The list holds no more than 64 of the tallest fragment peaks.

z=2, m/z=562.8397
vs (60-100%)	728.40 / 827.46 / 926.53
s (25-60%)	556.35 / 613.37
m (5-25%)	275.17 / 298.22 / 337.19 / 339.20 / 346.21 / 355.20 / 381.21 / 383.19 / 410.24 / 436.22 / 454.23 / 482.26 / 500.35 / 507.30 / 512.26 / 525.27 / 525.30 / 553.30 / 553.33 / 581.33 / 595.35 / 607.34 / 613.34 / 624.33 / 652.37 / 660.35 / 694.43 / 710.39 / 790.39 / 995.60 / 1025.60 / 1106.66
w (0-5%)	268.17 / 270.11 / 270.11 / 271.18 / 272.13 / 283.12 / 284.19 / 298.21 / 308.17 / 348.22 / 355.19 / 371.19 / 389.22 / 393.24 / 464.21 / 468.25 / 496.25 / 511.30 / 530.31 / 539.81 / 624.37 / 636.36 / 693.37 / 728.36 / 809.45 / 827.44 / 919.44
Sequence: VVVVDGPIAAGK
Confidence: near certain
Calculated monoisotopic mass: 1123.6601 Da; Intensity explained: 54%; Cleavages seen: 8 of 11; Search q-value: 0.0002; Measured neutral mass: 1123.665 Da; Order taken from the database: P7-I8, A10-K12
Explained peaks: 268.17 -> int. GPI, 270.11 -> int. DGP, 272.13 -> int. VDG, 275.17 -> y3, 298.22 -> b3, 346.21 -> y4, 371.19 -> int. VVDG, 383.19 -> int. DGPI, 410.24 -> int. PIAAG, 556.35 -> y6, 613.37 -> y7, 710.39 -> y8-H2O, 728.40 -> y8, 809.45 -> y9-H2O, 827.46 -> y9, 926.53 -> y10, 1025.60 -> y11

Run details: The proteins had been digested by trypsin. The measurements were made on timsTOF Pro.